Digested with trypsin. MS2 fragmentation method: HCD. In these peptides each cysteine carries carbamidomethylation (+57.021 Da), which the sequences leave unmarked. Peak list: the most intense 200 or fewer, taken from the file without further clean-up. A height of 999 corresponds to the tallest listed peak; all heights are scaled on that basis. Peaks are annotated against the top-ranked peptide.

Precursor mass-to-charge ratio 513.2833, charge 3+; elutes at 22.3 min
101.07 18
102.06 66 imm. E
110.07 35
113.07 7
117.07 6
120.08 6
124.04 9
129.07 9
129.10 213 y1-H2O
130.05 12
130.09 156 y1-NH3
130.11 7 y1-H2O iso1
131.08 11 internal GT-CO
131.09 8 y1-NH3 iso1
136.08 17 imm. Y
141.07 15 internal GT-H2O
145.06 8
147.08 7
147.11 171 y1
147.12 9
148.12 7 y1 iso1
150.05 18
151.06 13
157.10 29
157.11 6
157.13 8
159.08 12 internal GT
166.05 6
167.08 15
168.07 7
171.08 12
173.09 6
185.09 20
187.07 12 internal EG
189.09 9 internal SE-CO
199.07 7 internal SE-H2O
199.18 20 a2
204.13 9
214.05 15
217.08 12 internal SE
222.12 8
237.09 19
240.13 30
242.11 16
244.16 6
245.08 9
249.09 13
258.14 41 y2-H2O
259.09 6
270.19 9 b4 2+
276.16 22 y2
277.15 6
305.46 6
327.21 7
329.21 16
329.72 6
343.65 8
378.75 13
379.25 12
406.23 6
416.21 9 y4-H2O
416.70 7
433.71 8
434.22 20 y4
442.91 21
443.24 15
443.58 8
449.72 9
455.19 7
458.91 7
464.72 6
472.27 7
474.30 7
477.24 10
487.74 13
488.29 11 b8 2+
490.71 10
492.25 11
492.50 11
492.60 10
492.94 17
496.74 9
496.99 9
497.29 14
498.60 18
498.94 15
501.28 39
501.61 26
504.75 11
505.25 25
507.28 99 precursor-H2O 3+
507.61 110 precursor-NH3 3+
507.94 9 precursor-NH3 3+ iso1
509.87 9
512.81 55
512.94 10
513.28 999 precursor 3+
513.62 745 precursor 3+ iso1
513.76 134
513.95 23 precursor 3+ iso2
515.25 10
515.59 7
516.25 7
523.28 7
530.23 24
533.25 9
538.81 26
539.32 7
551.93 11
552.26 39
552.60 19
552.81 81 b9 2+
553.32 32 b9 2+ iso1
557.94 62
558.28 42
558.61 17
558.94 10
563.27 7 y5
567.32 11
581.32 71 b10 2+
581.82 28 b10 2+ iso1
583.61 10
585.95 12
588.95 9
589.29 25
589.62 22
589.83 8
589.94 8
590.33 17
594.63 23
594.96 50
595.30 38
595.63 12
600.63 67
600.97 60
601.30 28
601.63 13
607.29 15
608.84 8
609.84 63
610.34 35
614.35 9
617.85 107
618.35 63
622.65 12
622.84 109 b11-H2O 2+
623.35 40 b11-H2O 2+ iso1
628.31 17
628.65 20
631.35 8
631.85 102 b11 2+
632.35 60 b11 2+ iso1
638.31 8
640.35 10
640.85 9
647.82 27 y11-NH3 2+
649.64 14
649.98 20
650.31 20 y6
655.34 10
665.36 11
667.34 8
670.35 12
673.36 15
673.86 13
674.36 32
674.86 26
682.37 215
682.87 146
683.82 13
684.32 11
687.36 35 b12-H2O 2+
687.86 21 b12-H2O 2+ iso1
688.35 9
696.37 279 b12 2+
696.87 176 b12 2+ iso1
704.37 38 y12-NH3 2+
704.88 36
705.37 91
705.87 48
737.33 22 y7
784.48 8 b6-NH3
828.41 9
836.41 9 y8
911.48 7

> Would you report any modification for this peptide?
The answer is no.

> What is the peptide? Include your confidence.
- IIRRYVSSEGTEK - confident, 99%

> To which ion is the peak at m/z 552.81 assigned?
m/z 552.81 = b9 2+; the first 9 residues (IIRRYVSSE), charge 2+.